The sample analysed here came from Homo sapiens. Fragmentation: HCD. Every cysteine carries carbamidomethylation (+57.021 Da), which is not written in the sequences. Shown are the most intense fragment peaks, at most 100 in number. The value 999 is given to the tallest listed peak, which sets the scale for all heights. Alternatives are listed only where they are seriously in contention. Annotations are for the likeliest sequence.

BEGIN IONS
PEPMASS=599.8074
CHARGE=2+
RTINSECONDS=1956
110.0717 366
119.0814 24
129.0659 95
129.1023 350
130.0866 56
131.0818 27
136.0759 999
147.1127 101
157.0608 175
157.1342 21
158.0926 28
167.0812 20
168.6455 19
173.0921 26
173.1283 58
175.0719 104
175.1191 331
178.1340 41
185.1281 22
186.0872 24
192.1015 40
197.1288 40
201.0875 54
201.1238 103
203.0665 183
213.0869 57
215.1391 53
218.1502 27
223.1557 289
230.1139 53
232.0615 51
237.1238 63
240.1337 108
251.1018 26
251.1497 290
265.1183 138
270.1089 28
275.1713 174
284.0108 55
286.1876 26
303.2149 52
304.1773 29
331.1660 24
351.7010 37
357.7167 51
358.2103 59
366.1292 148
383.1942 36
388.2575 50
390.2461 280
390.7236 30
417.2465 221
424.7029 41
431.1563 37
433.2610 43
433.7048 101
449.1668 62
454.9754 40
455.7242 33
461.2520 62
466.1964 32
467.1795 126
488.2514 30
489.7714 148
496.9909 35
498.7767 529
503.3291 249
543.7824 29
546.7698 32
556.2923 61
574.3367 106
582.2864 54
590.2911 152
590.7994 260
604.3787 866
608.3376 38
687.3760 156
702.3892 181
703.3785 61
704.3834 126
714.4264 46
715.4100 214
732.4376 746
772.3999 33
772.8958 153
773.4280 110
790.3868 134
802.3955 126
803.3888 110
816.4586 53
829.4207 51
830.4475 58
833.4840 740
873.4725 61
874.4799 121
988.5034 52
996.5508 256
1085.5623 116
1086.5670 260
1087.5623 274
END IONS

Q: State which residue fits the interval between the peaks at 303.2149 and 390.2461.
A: A difference of 87.0312 is observed; it matches serine (S), residue mass 87.0320.

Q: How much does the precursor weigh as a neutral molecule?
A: Taking the proton mass 1.00728 off the m/z and then multiplying by 2 gives 1197.600 Da.

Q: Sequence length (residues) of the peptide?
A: It has 10 residues.

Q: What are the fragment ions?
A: 175.1191 -> y1 +R; 303.2149 -> y2 +K; 390.2461 -> y3 +S; 503.3291 -> y4 +L; 604.3787 -> y5 +T; 732.4376 -> y6 +Q; 833.4840 -> y7 +T; 417.2465 -> y7^2+; 996.5508 -> y8 +Y; 498.7767 -> y8^2+; 556.2923 -> y9^2+ +D; 203.0665 -> b2 +SD; 366.1292 -> b3 +Y; 467.1795 -> b4 +T; 158.0926 -> y1-17; 286.1876 -> y2-17; 714.4264 -> y6-18; 715.4100 -> y6-17; 357.7167 -> y6-18^2+; 358.2103 -> y6-17^2+; 816.4586 -> y7-17; 489.7714 -> y8-18^2+; 449.1668 -> b4-18; 175.0719 -> a2; 590.7994 -> p-18^2+; 173.1283 -> internal LS-28; 197.1288 -> internal TL-18; 201.1238 -> internal LS; 215.1391 -> internal TL; 230.1139 -> internal TQ; 237.1238 -> internal YT-28; 265.1183 -> internal YT; 136.0759 -> imm Y

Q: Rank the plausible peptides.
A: {"SDYTQTLSKR": "near certain"}

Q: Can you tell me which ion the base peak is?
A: The ion observed at m/z 136.0759 is imm Y. It represents the immonium ion of tyrosine.